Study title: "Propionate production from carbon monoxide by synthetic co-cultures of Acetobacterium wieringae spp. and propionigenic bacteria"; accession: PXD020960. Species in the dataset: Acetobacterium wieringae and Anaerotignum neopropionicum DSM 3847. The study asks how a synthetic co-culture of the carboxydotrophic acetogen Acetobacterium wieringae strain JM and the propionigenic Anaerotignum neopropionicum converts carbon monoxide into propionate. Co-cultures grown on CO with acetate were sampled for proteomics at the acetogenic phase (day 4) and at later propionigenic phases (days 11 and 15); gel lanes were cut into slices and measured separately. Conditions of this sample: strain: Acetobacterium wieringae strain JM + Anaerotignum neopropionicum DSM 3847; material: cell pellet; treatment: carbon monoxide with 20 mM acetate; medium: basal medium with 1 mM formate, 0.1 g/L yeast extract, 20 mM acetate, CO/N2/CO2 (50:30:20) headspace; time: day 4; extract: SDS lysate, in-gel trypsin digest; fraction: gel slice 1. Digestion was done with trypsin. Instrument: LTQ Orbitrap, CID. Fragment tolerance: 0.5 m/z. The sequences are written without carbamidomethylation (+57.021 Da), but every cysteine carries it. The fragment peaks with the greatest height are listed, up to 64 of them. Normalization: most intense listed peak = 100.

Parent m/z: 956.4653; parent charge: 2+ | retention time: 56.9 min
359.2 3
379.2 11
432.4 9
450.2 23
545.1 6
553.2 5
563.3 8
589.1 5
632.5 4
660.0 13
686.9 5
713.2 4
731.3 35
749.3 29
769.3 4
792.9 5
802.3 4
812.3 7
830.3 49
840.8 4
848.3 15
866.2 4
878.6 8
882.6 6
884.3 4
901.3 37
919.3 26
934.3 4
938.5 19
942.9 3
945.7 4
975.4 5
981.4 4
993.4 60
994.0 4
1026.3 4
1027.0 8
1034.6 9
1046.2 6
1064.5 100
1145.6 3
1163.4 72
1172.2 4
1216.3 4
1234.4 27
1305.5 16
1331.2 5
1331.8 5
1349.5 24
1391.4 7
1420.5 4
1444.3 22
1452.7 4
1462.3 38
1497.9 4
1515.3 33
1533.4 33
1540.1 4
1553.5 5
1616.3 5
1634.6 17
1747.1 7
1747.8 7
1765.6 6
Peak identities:
| m/z | ion |
|---|---|
| 379.2 | y3 |
| 450.2 | y4 |
| 545.1 | y5-H2O |
| 563.3 | y5 |
| 589.1 | b6-H2O |
| 660.0 | b7-H2O |
| 731.3 | b8-H2O or y6-H2O |
| 749.3 | b8 or y6 |
| 830.3 | b9-H2O |
| 848.3 | b9 |
| 901.3 | b10-H2O |
| 919.3 | b10 |
| 975.4 | y8-H2O |
| 993.4 | y8 |
| 1034.6 | b11 |
| 1064.5 | y9 |
| 1163.4 | y10 or b12 |
| 1234.4 | y11 |
| 1305.5 | y12 |
| 1349.5 | b13 |
| 1452.7 | y13 |
| 1462.3 | b14 |
| 1533.4 | b15 |
| 1634.6 | b16 |
| 1765.6 | b17 |
Call: SVDASFAAVADEWIATMK - firm, 99%
Modified residues: none | Molecular formula: C85H130N20O28S | Theoretical neutral mass: 1910.9084 Da | Precursor error: +4.0 ppm | Bond coverage: 11 of 17 | From protein: Pyruvate:ferredoxin oxidoreductase (nifJ_3, A0A136WEC6) | Location: 901-918 | Neutral mass: 1910.916 Da | Order taken from the database: S1-S5, A8-V9, E12-W13